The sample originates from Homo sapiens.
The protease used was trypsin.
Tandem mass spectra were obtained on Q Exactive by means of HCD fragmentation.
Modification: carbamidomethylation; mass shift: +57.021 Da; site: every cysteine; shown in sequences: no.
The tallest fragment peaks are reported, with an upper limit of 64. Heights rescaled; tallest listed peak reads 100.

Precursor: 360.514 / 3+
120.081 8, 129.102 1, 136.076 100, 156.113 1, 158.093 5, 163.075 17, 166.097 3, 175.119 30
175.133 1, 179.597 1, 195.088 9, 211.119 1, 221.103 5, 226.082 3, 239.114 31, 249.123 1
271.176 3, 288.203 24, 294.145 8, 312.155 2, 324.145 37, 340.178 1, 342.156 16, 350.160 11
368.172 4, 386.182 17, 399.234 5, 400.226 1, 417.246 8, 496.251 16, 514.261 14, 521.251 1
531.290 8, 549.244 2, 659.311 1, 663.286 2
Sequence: HTFYNELR (prob. 99%)
Calculated mass: 1078.5196 Da
Intensity explained: 67%
Cleavages seen: 6 of 7
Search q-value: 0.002
Cleavage: one end was not made by the enzyme
Order not fixed by the main ion series: H1-T2
Fragment annotation: imm F 120.081; imm Y 136.076; y1-NH3 158.093; y1 175.119; a2 211.119; b2-H2O 221.103; b2 239.114; internal TF 249.123; y2-NH3 271.176; y2 288.203; b3-H2O 368.172; b3 386.182; y3-H2O 399.234; y3 417.246; y4-NH3 514.261; a4 521.251; y4 531.290; b4 549.244; b5 663.286